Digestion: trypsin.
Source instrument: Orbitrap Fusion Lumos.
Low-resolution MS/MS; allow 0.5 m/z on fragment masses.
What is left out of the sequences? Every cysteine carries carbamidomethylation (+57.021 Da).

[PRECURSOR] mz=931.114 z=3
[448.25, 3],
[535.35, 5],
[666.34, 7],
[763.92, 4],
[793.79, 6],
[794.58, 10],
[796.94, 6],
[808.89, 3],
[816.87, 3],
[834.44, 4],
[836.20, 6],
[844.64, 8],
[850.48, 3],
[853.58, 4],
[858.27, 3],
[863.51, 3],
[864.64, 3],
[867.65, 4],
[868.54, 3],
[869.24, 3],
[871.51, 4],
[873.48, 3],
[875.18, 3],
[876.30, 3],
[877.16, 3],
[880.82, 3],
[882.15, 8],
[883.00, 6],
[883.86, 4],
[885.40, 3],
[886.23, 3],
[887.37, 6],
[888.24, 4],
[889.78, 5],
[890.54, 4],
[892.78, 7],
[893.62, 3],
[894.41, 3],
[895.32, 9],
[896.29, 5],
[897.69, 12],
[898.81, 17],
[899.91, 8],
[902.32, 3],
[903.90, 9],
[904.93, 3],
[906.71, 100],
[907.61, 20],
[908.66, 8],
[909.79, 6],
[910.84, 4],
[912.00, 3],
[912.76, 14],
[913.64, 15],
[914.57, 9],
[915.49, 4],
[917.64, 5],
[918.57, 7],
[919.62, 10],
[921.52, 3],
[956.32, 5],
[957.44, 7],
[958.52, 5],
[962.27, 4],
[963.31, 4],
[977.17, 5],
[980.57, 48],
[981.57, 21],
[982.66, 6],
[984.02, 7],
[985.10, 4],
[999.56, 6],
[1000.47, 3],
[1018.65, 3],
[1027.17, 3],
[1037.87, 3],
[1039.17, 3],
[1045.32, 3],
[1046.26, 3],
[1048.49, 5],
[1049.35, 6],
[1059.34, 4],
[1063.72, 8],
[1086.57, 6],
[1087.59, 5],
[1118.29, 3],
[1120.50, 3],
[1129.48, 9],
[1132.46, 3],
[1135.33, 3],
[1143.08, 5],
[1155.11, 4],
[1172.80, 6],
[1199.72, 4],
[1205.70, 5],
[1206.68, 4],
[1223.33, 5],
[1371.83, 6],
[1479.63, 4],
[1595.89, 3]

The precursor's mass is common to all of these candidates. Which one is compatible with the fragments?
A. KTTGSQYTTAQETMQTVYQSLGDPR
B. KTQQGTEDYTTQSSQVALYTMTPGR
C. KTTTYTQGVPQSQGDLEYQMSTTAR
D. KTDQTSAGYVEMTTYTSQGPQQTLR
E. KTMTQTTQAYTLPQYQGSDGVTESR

Which one? C, KTTTYTQGVPQSQGDLEYQMSTTAR. Ion matches (b and y): 7 for A, 2 for B, 24 for C, 1 for D and 4 for E.

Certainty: 99%
Fragment assignments: 448.25: y4 | 535.35: y5 | 666.34: y6 | 844.64: b16-18^2 | 897.69: y16-18^2 | 906.71: y16^2 | 957.44: y8 | 958.52: y8 13C | 980.57: b9 | 981.57: b9 13C | 1063.72: b19^2 | 1086.57: y9 | 1087.59: y9 13C | 1129.48: b20^2 | 1199.72: y10 | 1205.70: b11 | 1206.68: b11 13C